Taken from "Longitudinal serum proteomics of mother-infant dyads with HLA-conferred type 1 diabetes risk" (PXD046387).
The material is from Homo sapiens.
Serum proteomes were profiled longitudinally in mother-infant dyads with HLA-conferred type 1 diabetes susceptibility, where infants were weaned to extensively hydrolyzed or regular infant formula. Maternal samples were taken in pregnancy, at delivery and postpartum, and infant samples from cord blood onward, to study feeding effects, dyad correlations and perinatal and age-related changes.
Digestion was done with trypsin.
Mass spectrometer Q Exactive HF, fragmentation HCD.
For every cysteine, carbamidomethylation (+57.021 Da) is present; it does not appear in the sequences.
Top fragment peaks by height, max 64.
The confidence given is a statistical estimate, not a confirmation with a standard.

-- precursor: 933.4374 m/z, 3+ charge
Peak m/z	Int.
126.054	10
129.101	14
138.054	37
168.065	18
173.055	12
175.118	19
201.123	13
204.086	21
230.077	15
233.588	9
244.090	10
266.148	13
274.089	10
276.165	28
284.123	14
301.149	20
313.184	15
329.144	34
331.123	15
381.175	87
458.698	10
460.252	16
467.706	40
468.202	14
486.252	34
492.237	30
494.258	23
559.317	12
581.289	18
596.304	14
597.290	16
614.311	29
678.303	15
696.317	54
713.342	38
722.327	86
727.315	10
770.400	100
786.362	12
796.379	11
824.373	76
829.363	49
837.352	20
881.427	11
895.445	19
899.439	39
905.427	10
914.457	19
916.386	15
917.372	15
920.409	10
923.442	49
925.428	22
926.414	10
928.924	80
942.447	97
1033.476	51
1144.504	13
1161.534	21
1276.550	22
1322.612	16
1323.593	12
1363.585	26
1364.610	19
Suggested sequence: [Carbamyl]-EGVQKEDIPPADLSDQVPDTESETR
Reliability: very likely, 90%
Formula: C115H184N32O49; Precursor error: +0.5 ppm; Bonds covered: 16 of 24; Order taken from the database: Q4-D7, P9-D12, T20-E21, S22-E23
Annotation: y1 175.118; y2 276.165; y4 492.237; y6 722.327; y7 837.352; y8^2 467.706; y9 1033.476; y10 1161.534; y11 1276.550; y12 1363.585; y17^2 928.924; b1 173.055; b2 230.077; b3 329.144; b7 829.363; b8 942.447; b12 1322.612; y8-H2O 916.386; y8-NH3 917.372; y8-H2O^2 458.698; y10-NH3 1144.504; y17-NH3^2 920.409; b8-NH3 925.428; a3 301.149; a8 914.457; internal LS 201.123; internal DQ 244.090; internal PPA 266.148; internal PAD 284.123; internal SDQ 331.123; internal PPAD 381.175; internal KEDI 486.252; internal PPADL 494.258; internal PPADLS 581.289